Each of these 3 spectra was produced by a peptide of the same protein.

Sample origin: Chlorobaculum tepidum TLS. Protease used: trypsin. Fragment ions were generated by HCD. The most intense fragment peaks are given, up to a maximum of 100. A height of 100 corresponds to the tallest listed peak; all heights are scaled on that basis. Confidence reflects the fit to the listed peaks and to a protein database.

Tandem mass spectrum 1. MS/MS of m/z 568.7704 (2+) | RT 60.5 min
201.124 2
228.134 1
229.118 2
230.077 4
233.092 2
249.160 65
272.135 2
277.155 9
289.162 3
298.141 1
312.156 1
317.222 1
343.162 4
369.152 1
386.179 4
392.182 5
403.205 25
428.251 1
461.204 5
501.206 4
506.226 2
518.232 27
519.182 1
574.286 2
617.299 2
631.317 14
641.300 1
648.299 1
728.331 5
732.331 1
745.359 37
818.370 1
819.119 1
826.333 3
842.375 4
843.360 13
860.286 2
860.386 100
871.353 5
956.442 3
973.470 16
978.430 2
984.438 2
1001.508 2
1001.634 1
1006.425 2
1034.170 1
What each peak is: 289.16 (y2 +NR), 403.21 (y3 +N), 518.23 (y4 +D), 631.32 (y5 +L), 745.36 (y6 +N), 860.39 (y7 +D), 973.47 (y8 +L), 277.16 (b2 +YL), 392.18 (b3 +D), 506.23 (b4 +N), 272.14 (y2-NH3), 386.18 (y3-NH3), 501.21 (y4-NH3), 728.33 (y6-NH3), 842.38 (y7-H2O), 843.36 (y7-NH3), 956.44 (y8-NH3), 249.16 (a2), 201.12 (internal-LD-CO), 228.13 (internal-NL), 229.12 (internal-LD), 230.08 (internal-DN), 343.16 (internal-LDN)
Matches:
1. YLDNLDNNR: near certain, 99%

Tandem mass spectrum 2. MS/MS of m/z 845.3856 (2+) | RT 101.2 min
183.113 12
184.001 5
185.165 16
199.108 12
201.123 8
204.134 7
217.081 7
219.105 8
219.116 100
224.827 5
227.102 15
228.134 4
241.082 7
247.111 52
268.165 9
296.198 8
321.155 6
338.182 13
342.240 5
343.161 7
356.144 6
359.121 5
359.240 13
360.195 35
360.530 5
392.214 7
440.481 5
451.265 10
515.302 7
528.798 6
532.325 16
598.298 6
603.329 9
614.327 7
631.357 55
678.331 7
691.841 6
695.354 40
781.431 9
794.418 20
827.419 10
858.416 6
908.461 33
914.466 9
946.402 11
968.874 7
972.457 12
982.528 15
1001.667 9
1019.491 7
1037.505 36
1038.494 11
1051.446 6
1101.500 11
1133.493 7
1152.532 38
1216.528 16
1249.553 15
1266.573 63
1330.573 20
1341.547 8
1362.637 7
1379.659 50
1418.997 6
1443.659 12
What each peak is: 338.18 (y2 +YR), 451.27 (y3 +L), 598.30 (y4 +M(+15.99)), 695.35 (y5 +P), 858.42 (y6 +Y), 972.46 (y7 +N), 1101.50 (y8 +E), 1216.53 (y9 +D), 1330.57 (y10 +N), 1443.66 (y11 +L), 247.11 (b2 +M(+15.99)V), 360.20 (b3 +L), 321.16 (y2-NH3), 631.36 (y5-CH4SO), 678.33 (y5-NH3), 794.42 (y6-CH4SO), 908.46 (y7-CH4SO), 1037.51 (y8-CH4SO), 1152.53 (y9-CH4SO), 1266.57 (y10-CH4SO), 1379.66 (y11-CH4SO), 183.11 (b2-CH4SO), 296.20 (b3-CH4SO), 219.12 (a2), 343.16 (internal-LND), 359.12 (internal-NDE)
Matches:
1. M(+15.99)VLNDENYPM(+15.99)LYR: near certain, 99%

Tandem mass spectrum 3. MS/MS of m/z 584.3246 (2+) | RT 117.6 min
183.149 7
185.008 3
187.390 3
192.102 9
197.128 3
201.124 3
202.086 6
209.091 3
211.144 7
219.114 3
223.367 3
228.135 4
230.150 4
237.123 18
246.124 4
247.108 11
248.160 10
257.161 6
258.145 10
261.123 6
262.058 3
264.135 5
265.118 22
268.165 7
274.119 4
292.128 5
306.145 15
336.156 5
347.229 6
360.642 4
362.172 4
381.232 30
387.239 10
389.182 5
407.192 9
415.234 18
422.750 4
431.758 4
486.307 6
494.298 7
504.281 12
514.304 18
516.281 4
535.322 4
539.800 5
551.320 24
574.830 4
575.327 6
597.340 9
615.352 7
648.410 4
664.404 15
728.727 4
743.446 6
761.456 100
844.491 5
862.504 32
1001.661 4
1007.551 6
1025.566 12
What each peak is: 248.16 (y2 +TK), 347.23 (y3 +V), 494.30 (y4 +F), 551.32 (y5 +G), 664.40 (y6 +L), 761.46 (y7 +P), 381.23 (y7^2), 862.50 (y8 +T), 431.76 (y8^2), 1025.57 (y9 +Y), 306.15 (b3 +AAY), 407.19 (b4 +T), 230.15 (y2-H2O), 743.45 (y7-H2O), 844.49 (y8-H2O), 422.75 (y8-H2O^2), 1007.55 (y9-H2O), 504.28 (y9-H2O^2), 539.80 (y10-H2O^2), 389.18 (b4-H2O), 183.15 (internal-PL-CO), 201.12 (internal-VT), 211.14 (internal-PL), 237.12 (internal-YT-CO), 247.11 (internal-YT-H2O), 265.12 (internal-YT), 268.17 (internal-PLG), 336.16 (internal-AYT), 362.17 (internal-YTP), 415.23 (internal-PLGF), 514.30 (internal-PLGFV), 615.35 (internal-PLGFVT)
Matches:
1. AAYTPLGFVTK: near certain, 99%

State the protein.
Carboxyl-terminal protease (prc, Q8KDJ6).

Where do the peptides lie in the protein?
YLDNLDNNR (52-60), MVLNDENYPMLYR (424-436), AAYTPLGFVTK (551-561).

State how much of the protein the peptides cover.
5% of the sequence (33 out of 675 residues).